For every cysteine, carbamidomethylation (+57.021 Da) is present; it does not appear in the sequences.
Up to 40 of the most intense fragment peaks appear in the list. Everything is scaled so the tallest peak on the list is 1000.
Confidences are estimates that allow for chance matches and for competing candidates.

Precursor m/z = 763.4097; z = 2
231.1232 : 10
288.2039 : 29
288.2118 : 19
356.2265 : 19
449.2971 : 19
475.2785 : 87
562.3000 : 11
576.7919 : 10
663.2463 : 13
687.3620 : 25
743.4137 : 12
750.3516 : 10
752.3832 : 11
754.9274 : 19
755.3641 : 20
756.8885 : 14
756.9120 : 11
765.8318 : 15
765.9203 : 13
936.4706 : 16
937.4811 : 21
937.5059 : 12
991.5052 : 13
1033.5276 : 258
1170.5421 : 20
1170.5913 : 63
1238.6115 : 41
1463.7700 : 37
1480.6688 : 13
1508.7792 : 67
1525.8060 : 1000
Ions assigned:
288.2039,y(2) +IR
936.4706,y(8)
1033.5276,y(9) +P
1170.5913,y(10) +H
356.2265,b(4)
562.3000,b(11)^2
1238.6115,b(12) +D
576.7919,y(10)-H2O^2
475.2785,b(5)-H2O
1525.8060,prec
Putative peptide: LGGKHPTFVEGDIR [90%]
Modifications: none
Theoretical neutral mass: 1524.8049 Da
Error: -0.0 ppm
Intensity explained: 80%
Bond coverage: 5 of 13
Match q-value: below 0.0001
Protein's organism: Escherichia coli
Neutral mass: 1524.805 Da

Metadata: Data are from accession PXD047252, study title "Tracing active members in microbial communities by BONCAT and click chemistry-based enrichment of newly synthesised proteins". Species listed for the study: Saccharomyces cerevisiae and Escherichia coli str. K-12 substr. W3110. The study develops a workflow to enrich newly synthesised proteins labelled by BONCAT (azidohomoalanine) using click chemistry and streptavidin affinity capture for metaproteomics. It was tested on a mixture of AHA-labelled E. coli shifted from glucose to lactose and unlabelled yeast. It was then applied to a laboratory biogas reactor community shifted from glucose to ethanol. Sample conditions: extract: newly synthesised protein eluate (amino acid-blocked streptavidin beads). Proteins were digested with trypsin. MS used: Bruker Daltonics timsTOF series.